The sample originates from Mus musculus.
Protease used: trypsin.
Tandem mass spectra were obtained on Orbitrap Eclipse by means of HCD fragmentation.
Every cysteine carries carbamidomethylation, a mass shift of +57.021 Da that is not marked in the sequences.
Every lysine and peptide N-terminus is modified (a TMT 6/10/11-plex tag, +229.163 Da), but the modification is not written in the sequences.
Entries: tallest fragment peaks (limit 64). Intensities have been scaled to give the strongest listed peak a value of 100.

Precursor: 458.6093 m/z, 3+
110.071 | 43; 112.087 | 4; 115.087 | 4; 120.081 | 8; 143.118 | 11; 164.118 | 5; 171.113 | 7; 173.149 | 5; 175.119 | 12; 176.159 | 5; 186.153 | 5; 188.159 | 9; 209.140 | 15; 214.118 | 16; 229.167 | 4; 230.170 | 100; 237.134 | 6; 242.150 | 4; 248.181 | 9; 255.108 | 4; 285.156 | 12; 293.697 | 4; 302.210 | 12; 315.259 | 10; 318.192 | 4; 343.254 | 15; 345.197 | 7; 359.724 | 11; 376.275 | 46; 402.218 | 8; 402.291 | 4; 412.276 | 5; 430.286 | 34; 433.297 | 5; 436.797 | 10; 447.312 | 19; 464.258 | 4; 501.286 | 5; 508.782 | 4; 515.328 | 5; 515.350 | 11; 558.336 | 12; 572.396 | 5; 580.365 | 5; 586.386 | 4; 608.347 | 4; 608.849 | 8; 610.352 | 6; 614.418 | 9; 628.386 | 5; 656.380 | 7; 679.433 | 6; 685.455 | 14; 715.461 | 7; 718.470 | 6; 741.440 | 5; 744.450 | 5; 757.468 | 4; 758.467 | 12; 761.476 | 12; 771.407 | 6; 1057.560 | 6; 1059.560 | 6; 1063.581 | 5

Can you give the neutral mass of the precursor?
Result 1372.806 Da; calc: (m/z − 1.00728) × 3.

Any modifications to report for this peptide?
No, there is none to report.

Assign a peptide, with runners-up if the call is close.
LSPEDRAK
Confidence in the match: confident, 99%

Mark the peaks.
y1: 376.275
y2: 447.312
y3^2: 302.210
y4^2: 359.724
b1: 343.254
b2: 430.286
b4: 656.380
b5: 771.407
b6^2: 464.258
y3-NH3: 586.386
y3-NH3^2: 293.697
b2-H2O: 412.276
a1: 315.259
a2: 402.291
a4: 628.386
immonium R-NH3: 112.087
cleaved tag: 230.170